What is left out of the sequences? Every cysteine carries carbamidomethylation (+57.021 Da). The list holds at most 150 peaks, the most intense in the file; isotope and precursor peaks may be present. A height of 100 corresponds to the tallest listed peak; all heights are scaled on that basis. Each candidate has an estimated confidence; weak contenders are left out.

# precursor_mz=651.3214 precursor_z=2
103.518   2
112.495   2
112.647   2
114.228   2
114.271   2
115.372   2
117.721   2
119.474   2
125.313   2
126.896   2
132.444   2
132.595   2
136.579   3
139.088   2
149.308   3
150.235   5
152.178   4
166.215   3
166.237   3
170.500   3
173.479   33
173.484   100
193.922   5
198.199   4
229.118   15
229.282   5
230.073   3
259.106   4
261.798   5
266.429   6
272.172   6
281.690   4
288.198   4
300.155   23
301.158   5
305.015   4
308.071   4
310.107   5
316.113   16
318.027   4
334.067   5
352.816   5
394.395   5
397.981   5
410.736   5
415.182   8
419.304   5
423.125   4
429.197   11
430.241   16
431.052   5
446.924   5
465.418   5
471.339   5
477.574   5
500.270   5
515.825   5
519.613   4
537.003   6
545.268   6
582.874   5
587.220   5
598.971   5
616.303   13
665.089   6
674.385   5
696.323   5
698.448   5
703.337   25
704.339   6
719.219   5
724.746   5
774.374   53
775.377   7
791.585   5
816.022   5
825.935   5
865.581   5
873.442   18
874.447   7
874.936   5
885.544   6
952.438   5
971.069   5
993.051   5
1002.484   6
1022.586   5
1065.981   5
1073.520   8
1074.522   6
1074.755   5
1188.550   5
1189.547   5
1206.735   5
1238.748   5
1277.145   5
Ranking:
1) IDAEVASADGTPR: 99%
Mass error: +1.8 ppm | Share of listed intensity explained: 38% | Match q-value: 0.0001 | From protein: Peptidyl-prolyl cis-trans isomerase (CHLRE_14g619300v5, A0A2K3CXU9) | Location: 163-175 | Species: Chlamydomonas reinhardtii | Order not fixed by the main ion series: G10-T11, P12-R13
Peak identities: 229.118: b2+, 272.172: y2+, 300.155: b3+, 301.158: b3+ iso1, 316.113: int. DAE, 415.182: int. DAEV, 429.197: b4+, 430.241: y4+, 545.268: y5+, 616.303: y6+, 703.337: y7+, 704.339: y7+ iso1, 774.374: y8+, 775.377: y8+ iso1, 873.442: y9+, 874.447: y9+ iso1, 1002.484: y10+, 1073.520: y11+, 1074.522: y11+ iso1, 1188.550: y12+, 1189.547: y12+ iso1

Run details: Material from Chlamydomonas reinhardtii was analysed. Recorded for this sample: material: soluble secretome of mating gametes; extract: SDS-PAGE gel slice, tryptic digest. Protease: trypsin. For these measurements the instrument was Orbitrap Fusion and fragmentation was done by HCD.